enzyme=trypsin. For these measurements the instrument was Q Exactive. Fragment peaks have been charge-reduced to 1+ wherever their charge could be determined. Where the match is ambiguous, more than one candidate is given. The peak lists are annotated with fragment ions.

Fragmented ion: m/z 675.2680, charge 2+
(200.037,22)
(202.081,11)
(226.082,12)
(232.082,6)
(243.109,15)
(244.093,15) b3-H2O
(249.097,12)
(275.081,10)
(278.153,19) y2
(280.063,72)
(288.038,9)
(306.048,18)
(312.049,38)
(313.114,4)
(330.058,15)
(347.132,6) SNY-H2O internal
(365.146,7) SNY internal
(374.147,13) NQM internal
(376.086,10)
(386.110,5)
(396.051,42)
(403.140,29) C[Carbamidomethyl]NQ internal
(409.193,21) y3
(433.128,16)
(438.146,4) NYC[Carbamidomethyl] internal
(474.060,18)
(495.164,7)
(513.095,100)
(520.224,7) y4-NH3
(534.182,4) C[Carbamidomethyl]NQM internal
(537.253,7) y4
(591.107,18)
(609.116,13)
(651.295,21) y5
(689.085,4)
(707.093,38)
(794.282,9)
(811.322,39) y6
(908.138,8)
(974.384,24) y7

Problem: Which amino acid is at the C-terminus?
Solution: Lysine, i.e. K.

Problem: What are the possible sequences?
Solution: SSSNYC[Carbamidomethyl]NQMMK - almost certain

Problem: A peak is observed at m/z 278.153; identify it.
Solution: The identity of the m/z 278.153 peak is y2: the last 2 residues (MK), charge 1+.

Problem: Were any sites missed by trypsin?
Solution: None were missed.

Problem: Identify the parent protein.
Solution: Ribonuclease pancreatic (RNASE1, P61823, Bos taurus), residues 47 to 57.

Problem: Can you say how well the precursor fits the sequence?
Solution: The calculated m/z comes out at 675.2678, for an error of +0.3 ppm.